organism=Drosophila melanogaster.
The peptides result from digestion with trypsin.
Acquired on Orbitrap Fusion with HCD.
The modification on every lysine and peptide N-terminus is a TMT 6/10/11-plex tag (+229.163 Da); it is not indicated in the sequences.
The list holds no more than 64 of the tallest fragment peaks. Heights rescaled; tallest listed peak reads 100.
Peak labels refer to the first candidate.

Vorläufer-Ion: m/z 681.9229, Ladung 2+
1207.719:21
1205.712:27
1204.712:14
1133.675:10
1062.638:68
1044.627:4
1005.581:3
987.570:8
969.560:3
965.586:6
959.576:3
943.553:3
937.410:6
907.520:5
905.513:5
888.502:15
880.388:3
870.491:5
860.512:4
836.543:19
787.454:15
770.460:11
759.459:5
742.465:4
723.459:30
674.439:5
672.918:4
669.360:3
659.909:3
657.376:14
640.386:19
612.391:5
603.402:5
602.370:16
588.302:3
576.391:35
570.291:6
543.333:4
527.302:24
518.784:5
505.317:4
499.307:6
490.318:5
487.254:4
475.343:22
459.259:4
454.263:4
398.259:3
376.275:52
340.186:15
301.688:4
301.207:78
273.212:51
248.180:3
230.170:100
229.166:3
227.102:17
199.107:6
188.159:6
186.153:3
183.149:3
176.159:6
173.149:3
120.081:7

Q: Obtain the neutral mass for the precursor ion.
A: Neutral mass = 2 × (m/z − 1.00728) = 1361.831 Da.

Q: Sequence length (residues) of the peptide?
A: Number of residues: 8.

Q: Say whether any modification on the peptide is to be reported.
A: The answer is no.

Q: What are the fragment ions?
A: y1 +K at 376.275; y2 +V at 475.343; y3 +T at 576.391; y4 +F at 723.459; y5 +L at 836.543; y6 +E at 965.586; y7 +P at 1062.638; b1 +A at 301.207; b2 +P at 398.259; b3 +E at 527.302; b4 +L at 640.386; b5 +F at 787.454; b6 +T at 888.502; b7 +V at 987.570; y7-H2O at 1044.627; b6-H2O at 870.491; b7-H2O at 969.560; a1 at 273.212; a3 at 499.307; a4 at 612.391; a5 at 759.459; a6 at 860.512; a7 at 959.576; precursor-H2O++ at 672.918; int. PE-CO at 199.107; int. PE at 227.102; int. PEL at 340.186; int. PELF at 487.254; int. PELFT at 588.302; immonium F at 120.081; cleaved tag at 230.170

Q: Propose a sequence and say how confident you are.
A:
1) APELFTVK, 0.99

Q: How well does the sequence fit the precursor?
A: Calculated m/z 681.9235 implies an error of -0.9 ppm.

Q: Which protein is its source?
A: non-specific serine/threonine protein kinase (Dmel\CG1227, Q9VI84), residues 218 to 225.